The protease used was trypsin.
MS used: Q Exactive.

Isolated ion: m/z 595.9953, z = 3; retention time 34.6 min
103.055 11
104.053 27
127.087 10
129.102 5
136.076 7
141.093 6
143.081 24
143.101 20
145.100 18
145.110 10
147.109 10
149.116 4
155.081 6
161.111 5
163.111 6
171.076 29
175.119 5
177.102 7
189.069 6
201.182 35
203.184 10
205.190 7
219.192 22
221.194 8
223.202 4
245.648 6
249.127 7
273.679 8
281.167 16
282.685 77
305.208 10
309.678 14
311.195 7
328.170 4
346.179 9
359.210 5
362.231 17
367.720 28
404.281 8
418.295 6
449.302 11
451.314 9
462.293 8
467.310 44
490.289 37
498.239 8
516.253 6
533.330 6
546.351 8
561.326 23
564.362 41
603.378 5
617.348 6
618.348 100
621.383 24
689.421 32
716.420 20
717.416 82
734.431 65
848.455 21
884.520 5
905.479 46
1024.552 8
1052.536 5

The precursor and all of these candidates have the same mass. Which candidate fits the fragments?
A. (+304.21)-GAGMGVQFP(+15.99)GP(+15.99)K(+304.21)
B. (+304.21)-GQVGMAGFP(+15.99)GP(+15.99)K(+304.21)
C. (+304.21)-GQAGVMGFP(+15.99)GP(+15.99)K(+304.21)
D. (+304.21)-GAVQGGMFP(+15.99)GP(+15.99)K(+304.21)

(+304.21)-GQAGVMGFP(+15.99)GP(+15.99)K(+304.21), choice C.

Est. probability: 90%
Annotated peaks: 104.05 is immonium M, 143.08 is P(+15.99)G-CO internal, 171.08 is P(+15.99)G internal, 189.07 is MG internal, 282.69 is y_2++, 311.20 is y_3++, 362.23 is b_1, 367.72 is y_4++, 451.31 is y_1, 462.29 is a_2, 490.29 is b_2, 533.33 is a_3, 546.35 is y_2-H2O, 561.33 is b_3, 564.36 is y_2, 618.35 is b_4, 621.38 is y_3, 689.42 is a_5, 716.42 is y_4-H2O, 717.42 is b_5, 734.43 is y_4, 848.46 is b_6, 905.48 is b_7, 1024.55 is a_8, 1052.54 is b_8